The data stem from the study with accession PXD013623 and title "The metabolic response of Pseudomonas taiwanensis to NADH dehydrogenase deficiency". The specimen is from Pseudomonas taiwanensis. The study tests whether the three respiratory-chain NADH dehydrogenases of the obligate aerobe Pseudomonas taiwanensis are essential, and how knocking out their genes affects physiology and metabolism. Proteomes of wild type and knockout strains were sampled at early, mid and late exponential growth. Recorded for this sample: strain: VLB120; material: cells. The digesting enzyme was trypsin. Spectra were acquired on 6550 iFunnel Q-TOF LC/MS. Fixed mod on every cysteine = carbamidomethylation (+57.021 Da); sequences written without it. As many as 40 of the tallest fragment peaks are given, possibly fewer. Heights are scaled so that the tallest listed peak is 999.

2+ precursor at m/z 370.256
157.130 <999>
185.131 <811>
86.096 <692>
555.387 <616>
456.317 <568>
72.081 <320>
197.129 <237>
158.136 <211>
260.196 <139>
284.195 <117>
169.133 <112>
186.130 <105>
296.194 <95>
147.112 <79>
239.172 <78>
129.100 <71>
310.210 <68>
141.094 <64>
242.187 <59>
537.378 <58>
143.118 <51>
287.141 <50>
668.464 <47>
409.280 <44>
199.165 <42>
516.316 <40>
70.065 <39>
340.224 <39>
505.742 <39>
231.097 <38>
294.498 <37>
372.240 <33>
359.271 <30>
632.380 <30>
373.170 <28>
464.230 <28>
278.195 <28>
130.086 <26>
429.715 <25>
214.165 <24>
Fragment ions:
mz,ion
147.112,y1
260.196,y2
359.271,y3
456.317,y4
555.387,y5
278.195,y5++
668.464,y6
185.131,b2
284.195,b3
129.100,y1-H2O
130.086,y1-NH3
242.187,y2-H2O
169.133,internal VP-CO
197.129,internal VP
296.194,internal VPV
310.210,internal IVP
409.280,internal IVPV
70.065,imm P
72.081,imm V
86.096,imm L/I
Possible identities:
- AIVPVLK, 0.85
- ALVPVLK, 0.10
Calculated monoisotopic mass: 738.5004 Da; Share of listed intensity explained: 68%; Bond coverage: 6 of 6